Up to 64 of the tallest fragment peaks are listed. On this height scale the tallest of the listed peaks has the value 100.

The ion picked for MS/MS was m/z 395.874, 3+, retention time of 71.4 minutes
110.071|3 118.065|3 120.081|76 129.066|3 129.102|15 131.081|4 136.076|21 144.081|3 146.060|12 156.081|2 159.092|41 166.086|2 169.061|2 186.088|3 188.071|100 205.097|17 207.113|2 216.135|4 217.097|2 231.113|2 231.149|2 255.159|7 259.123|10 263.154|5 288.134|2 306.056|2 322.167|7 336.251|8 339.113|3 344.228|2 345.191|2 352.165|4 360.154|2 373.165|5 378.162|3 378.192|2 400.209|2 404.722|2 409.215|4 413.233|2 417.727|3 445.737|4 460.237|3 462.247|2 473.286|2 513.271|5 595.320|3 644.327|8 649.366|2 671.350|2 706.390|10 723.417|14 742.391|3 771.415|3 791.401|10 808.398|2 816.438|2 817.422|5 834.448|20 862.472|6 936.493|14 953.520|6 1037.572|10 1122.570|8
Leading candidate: KSKFSAGQFW
Reliability: 99%
Molecular formula: C57H80N14O14
Monoisotopic mass: 1184.5978 Da
Matched intensity: 36%
Backbone bonds with an ion: 6 of 9
Protein match: Long-chain fatty acid transport protein 3 (SLC27A3, Q5K4L6)
Protein positions: 352-361
Neutral mass: 1184.600 Da
Interpreted peaks:
120.081 imm. F
159.092 imm. W
834.448 b8
205.097 y1
706.390 b7
817.422 b8-NH3
409.215 b8-NH3 2+
216.135 b2
352.165 y2
417.727 b8 2+
649.366 b6
473.286 b4-H2O
344.228 b3
816.438 b8-H2O

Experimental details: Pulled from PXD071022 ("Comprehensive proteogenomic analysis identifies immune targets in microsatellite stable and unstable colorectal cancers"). Species of origin: Homo sapiens. Conditions of this sample: material: primary tumor tissue (colon); clinical group: colorectal adenocarcinoma; extract: HLA class I peptides (W6/32 immunoprecipitation). Was there a digestion step? No, the peptides were measured without protease treatment. Measurements were performed with Orbitrap Ascend as the instrument.